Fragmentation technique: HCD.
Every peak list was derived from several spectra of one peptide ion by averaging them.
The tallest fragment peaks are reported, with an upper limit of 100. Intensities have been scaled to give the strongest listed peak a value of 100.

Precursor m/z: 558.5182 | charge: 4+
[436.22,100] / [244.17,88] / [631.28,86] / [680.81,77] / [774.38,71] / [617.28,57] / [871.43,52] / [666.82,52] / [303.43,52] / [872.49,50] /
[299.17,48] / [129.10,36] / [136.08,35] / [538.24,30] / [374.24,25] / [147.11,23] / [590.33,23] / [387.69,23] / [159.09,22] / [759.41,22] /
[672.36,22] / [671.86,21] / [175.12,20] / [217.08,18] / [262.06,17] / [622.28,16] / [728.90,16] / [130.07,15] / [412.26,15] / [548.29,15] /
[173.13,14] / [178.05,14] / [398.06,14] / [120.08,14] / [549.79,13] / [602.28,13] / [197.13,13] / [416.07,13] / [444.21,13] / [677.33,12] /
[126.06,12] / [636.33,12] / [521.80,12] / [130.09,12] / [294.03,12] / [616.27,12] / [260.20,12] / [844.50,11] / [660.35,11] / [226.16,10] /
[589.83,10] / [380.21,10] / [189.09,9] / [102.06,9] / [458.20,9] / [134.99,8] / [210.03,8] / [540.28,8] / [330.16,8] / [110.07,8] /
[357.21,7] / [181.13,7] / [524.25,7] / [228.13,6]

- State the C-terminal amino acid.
  R, that is, arginine.

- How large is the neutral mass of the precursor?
  2230.044 Da, obtained as 4 × (m/z − 1.00728).

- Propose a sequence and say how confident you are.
  1) GERDTRGDTSWVPPEMIER, probability 99%

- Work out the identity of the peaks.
  102.06 imm(E), 159.09 imm(W), 175.12 y1, 387.69 y6^2+, 436.22 y7^2+, 444.21 b8^2+, 458.20 b4, 538.24 b10^2+, 548.29 y4, 622.28 b11-H2O^2+, 631.28 b11^2+, 677.33 y5, 680.81 b12^2+, 774.38 y6, 871.43 y7

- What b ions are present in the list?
  b4, b8, b10, b11 and b12.

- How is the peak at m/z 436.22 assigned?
  Peak m/z 436.22 -> y7^2+: the last 7 residues (PPEMIER), charge 2+.

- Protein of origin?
  Ferrienterobactin receptor (fepA, P05825), residues 125 to 143.